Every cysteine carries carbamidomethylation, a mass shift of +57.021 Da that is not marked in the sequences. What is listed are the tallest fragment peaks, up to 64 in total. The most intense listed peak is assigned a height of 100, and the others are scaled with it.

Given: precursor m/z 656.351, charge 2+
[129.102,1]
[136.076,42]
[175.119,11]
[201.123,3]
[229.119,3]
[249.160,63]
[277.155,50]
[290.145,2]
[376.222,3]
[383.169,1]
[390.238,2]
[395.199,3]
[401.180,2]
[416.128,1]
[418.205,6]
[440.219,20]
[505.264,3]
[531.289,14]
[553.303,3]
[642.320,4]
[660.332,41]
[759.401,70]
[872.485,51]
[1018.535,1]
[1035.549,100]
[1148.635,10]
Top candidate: YLYLVELQDR (99%)
PTMs: none
Formula: C61H94N14O18
Explained intensity: 98%
Bonds covered: 9 of 9
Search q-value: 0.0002
Precursor neutral mass: 1310.687 Da
Order not fixed by the main ion series: none
Explained peaks: 1035.549 y8; 759.401 y6; 249.160 a2; 872.485 y7; 277.155 b2; 136.076 immonium Y; 660.332 y5; 440.219 b3; 531.289 y4; 175.119 y1; 1148.635 y9; 418.205 y3; 642.320 y5-H2O; 553.303 b4; 376.222 int. YLV; 505.264 int. YLVE; 229.119 int. VE; 201.123 int. VE-CO; 290.145 y2; 390.238 int. LYL; 401.180 y3-NH3

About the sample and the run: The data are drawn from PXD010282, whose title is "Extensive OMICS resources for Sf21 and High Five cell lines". Organisms in this study: Spodoptera frugiperda and Trichoplusia ni. Sample conditions: strain: High Five; material: cells; extract: tryptic peptides, high pH reversed-phase prefractionated; method: MaxQuant Andromeda peak list, HCD FTMS. Proteins were digested with trypsin. Multiply charged fragments may be listed at their singly charged m/z, since the data were charge-deconvoluted.